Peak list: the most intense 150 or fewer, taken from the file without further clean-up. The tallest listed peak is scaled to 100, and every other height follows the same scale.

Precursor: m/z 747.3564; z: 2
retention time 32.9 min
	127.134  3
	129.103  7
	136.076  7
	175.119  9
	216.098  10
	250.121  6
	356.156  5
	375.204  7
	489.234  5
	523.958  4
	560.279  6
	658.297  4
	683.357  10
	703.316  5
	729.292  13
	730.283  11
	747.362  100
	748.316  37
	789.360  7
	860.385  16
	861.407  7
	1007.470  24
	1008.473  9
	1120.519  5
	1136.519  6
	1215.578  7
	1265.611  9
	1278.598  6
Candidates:
* NTGTLFANDANAER (confidence 99%)
Mods: none
Chemical formula: C61H96N20O24
Precursor error: +5.1 ppm
Cleavages seen: 9 of 13
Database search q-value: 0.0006
Stretches of unproven order: N1-T2, G3-T4, N8-D9, A12-E13
Assignments: [(175.119, "y(1)"), (375.204, "y(3)"), (489.234, "y(4)"), (560.279, "y(5)"), (789.360, "y(7)"), (860.385, "y(8)"), (1007.470, "y(9)"), (1120.519, "y(10)"), (1278.598, "y(12)"), (216.098, "b(2)"), (356.156, "b(4)-H2O"), (1008.473, "y(9) iso1")]

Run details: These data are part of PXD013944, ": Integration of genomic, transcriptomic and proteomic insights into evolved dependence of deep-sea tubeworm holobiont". Metaproteomic profiling of the symbiont-bearing trophosome of a methane-seep tubeworm, integrated with symbiont genome and holobiont transcriptome data, to study host-symbiont interdependence. Trophosome tissue from three individuals served as replicates; there are no experimental treatment groups. Experimental condition: organism: Paraescarpia echinospica with endosymbiont; material: trophosome; setting: deep-sea cold seep. Digestion was done with trypsin. Spectra were acquired on LTQ Orbitrap.